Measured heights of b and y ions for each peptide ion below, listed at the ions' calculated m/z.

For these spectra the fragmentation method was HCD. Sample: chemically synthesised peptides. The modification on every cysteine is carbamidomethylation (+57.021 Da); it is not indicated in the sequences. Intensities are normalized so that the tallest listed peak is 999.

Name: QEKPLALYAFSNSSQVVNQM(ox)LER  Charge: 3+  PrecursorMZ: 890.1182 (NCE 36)
175.119 609 y1+
258.108 172 b2+
304.162 281 y2+
390.734 47 b7++
417.246 406 y3+
472.266 125 b8++
483.256 62 b4+
507.785 109 b9++
564.281 297 y4+
596.340 78 b5+
667.377 219 b6+
692.340 219 y5+
725.372 203 b13++
780.461 297 b7+
806.383 874 y6+
905.451 999 y7+
943.525 125 b8+
1004.519 531 y8+
1014.562 250 b9+
1132.578 219 y9+
1161.630 94 b10+
1219.610 172 y10+
1248.662 109 b11+
1306.642 109 y11+
1420.685 94 y12+
1507.717 94 y13+

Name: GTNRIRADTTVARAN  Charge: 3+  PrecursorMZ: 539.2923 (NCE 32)
133.061 170 y1+
159.076 30 b2+
204.098 30 y2+
265.656 10 y5++
349.706 70 b6++
360.199 10 y3+
385.225 20 b7++
429.220 40 b4+
431.236 90 y4+
442.738 999 b8++
493.262 40 b9++
530.305 100 y5+
537.786 40 y10++
542.305 20 b5+
543.786 50 b10++
593.320 90 b11++
594.328 80 y11++
628.839 80 b12++
631.352 60 y6+
732.400 280 y7+
847.427 20 y8+
918.464 20 y9+

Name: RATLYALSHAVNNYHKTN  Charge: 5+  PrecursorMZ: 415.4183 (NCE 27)
133.061 90 y1+
228.146 190 b2+
234.108 60 y2+
250.135 20 y4++
329.193 949 b3+
331.666 20 y5++
362.203 100 y3+
388.688 20 y6++
399.863 100 y10+++
428.874 230 y11+++
442.277 999 b4+
445.709 40 y7++
466.569 160 y12+++
490.248 440 y13+++
495.244 50 y8++
499.262 200 y4+
530.762 130 y9++
544.602 120 y14+++
599.292 170 y10++
605.341 110 b5+
642.808 260 y11++
662.326 30 y5+
699.350 130 y12++
734.868 90 y13++
776.369 20 y6+
890.411 50 y7+
989.480 40 y8+
1060.517 40 y9+

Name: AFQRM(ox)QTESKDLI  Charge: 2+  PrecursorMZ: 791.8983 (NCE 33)
132.102 20 y1+
219.113 40 b2+
245.186 40 y2+
347.171 20 b3+
440.211 20 b7++
488.308 60 y4+
503.272 70 b4+
504.732 20 b8++
575.340 70 y5+
612.296 40 b10++
650.308 30 b5+
669.809 999 b11++
726.351 250 b12++
778.366 80 b6+
805.430 20 y7+
879.414 90 b7+
1008.457 280 b8+
1095.489 190 b9+
1223.584 20 b10+
1338.611 30 b11+

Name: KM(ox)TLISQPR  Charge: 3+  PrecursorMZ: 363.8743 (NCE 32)
136.589 30 y2++
175.119 420 y1+
244.135 10 y4++
272.172 649 y2+
276.138 130 b2+
377.185 140 b3+
400.230 100 y3+
487.262 999 y4+
490.269 280 b4+
600.346 90 y5+
603.353 30 b5+